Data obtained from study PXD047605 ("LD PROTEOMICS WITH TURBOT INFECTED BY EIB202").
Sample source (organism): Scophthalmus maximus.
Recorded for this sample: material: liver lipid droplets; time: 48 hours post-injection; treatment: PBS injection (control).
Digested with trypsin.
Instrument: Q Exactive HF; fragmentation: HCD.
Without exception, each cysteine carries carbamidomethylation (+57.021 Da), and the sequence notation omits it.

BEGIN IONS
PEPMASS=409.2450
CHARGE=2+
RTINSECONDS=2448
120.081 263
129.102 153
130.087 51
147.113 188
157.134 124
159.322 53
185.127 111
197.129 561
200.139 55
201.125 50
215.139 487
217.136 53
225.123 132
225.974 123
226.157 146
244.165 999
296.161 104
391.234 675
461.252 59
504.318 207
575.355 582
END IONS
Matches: {"ELALFPK": "99%"}
Formula: C40H64N8O10
Monoisotopic mass: 816.4745 Da
Precursor error: +1.1 ppm
Precursor neutral mass: 816.475 Da
Order not shown by the fragments: E1-L2
Assigned peaks:
120.081: imm(F)
129.102: y1-18
130.087: y1-17
147.113: y1
157.134: LA-28 internal
185.127: LA internal
215.139: a2
225.123: b2-18
226.157: y2-18
244.165: y2
296.161: b3-18
391.234: y3
504.318: y4
575.355: y5